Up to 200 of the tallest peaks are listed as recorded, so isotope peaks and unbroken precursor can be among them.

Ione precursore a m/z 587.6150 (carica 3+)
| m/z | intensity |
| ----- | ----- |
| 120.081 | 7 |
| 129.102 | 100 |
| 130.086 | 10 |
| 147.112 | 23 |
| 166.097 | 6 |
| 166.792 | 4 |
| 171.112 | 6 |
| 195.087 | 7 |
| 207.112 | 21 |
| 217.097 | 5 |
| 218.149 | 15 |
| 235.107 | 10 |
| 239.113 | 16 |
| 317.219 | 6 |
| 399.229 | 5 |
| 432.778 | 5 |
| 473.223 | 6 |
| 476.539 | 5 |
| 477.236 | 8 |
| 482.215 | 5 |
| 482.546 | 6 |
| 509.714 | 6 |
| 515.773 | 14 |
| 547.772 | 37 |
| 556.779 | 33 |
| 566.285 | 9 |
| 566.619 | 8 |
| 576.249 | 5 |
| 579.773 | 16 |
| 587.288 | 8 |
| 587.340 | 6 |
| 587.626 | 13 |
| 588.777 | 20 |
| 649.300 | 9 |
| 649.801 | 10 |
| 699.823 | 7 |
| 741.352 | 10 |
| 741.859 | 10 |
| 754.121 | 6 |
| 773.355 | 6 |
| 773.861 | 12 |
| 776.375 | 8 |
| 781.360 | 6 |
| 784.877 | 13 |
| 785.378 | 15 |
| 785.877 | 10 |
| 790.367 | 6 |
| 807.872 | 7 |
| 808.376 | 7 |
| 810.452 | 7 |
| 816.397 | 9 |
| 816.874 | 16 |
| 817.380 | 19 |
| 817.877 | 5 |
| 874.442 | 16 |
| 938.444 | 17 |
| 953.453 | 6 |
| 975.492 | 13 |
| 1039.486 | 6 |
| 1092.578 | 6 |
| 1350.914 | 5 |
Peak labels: 120.081 -> imm F | 129.102 -> y1-H2O | 130.086 -> y1-NH3 | 147.112 -> y1 | 218.149 -> y2 | 317.219 -> y3 | 473.223 -> b9^2+ | 477.236 -> y8^2+ | 566.285 -> precursor-CH4SO^3+ | 566.619 -> precursor-CH4SO^3+ iso1 | 649.300 -> b12^2+ | 649.801 -> b12^2+ iso1 | 699.823 -> y13^2+ | 773.355 -> y14^2+ | 784.877 -> y15-CH4SO^2+ | 785.378 -> y15-CH4SO^2+ iso1 | 785.877 -> y15-CH4SO^2+ iso2 | 790.367 -> b8-H2O | 807.872 -> b15^2+ | 808.376 -> b15^2+ iso1 | 816.397 -> y7 | 816.874 -> y15^2+ | 817.380 -> y15^2+ iso1 | 817.877 -> y15^2+ iso2 | 953.453 -> y8
Match: KSFSTEAGHSQHM(+15.99)VAK (secure)
PTMs: oxidation on M13
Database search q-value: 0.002
Precursor neutral mass: 1759.823 Da
Residues whose order the peaks leave open: S4-G8, S10-H12

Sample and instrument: The specimen is from Marchantia polymorpha. Protease: trypsin. Fragmentation by HCD; spectra measured on Orbitrap Exploris 480.